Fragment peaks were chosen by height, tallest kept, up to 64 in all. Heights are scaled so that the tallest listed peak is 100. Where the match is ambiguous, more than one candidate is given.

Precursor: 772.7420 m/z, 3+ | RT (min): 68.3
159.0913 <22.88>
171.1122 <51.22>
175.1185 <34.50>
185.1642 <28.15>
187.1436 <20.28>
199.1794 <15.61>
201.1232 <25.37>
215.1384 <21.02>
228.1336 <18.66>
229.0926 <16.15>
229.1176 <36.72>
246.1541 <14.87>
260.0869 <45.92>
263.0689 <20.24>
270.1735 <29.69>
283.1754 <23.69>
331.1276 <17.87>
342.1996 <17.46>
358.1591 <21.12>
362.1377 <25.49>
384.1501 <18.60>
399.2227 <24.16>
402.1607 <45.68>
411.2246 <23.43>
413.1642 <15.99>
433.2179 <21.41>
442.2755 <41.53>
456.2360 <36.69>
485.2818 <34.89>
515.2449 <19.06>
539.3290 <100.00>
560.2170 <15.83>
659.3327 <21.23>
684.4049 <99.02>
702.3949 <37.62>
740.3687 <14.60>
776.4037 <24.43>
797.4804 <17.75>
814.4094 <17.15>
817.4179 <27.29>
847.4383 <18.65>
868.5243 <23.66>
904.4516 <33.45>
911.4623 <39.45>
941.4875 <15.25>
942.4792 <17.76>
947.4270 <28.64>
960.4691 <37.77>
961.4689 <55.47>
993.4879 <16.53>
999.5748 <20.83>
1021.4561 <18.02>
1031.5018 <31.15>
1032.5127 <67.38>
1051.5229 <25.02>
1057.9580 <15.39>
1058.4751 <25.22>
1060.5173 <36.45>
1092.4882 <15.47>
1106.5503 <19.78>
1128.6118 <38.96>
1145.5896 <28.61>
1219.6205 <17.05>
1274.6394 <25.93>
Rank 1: (-17.03)-QALHSGQNQLKEMAIPVLEAR
Estimated confidence: 99%
Molecular formula: C100H166N30O31S
Precursor error: -0.6 ppm
Intensity explained: 19%
Cleavages seen: 10 of 20
Residues the ladder does not order: Q1-H4, S5-Q9, P16-E19
Marked peaks: 175.1185 y1, 246.1541 y2, 433.2179 b4, 659.3327 b12²⁺, 684.4049 y6, 797.4804 y7, 868.5243 y8, 947.4270 b9, 999.5748 y9, 1060.5173 b10, 1128.6118 y10

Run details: Origin (species): Homo sapiens. Digestion protease: trypsin. Fragmentation: HCD; instrument: Q Exactive HF-X.